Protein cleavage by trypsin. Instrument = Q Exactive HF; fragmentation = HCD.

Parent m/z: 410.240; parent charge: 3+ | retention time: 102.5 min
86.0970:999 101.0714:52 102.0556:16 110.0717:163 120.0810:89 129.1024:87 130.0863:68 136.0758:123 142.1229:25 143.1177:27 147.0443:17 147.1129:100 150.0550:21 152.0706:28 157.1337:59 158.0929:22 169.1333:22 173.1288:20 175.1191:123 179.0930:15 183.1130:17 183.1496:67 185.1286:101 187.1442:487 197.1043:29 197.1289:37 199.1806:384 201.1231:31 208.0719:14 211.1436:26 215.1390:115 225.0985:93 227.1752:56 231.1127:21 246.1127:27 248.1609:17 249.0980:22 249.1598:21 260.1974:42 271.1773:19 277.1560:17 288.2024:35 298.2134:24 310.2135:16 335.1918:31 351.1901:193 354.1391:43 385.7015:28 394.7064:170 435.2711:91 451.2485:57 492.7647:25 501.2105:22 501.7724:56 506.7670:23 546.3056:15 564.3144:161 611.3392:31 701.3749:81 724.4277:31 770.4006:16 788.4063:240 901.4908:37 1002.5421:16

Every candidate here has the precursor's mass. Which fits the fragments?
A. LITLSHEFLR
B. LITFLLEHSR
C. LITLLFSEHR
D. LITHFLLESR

Option A.

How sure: firm, 99%
Peak labels:
| m/z | ion |
|---|---|
| 175.1191 | y(1) |
| 288.2024 | y(2) |
| 435.2711 | y(3) |
| 564.3144 | y(4) |
| 701.3749 | y(5) |
| 351.1901 | y(5)++ |
| 788.4063 | y(6) |
| 394.7064 | y(6)++ |
| 901.4908 | y(7) |
| 451.2485 | y(7)++ |
| 1002.5421 | y(8) |
| 501.7724 | y(8)++ |
| 227.1752 | b(2) |
| 158.0929 | y(1)-NH3 |
| 271.1773 | y(2)-NH3 |
| 546.3056 | y(4)-H2O |
| 770.4006 | y(6)-H2O |
| 385.7015 | y(6)-H2O++ |
| 492.7647 | y(8)-H2O++ |
| 310.2135 | b(3)-H2O |
| 199.1806 | a(2) |
| 173.1288 | internal LS-CO |
| 183.1130 | internal LS-H2O |
| 187.1442 | internal IT-CO |
| 197.1043 | internal SH-CO |
| 197.1289 | internal IT-H2O |
| 201.1231 | internal LS |
| 215.1390 | internal IT |
| 225.0985 | internal SH |
| 354.1391 | internal SHE |
| 501.2105 | internal SHEF |
| 86.0970 | L/I immonium |
| 102.0556 | E immonium |
| 110.0717 | H immonium |
| 120.0810 | F immonium |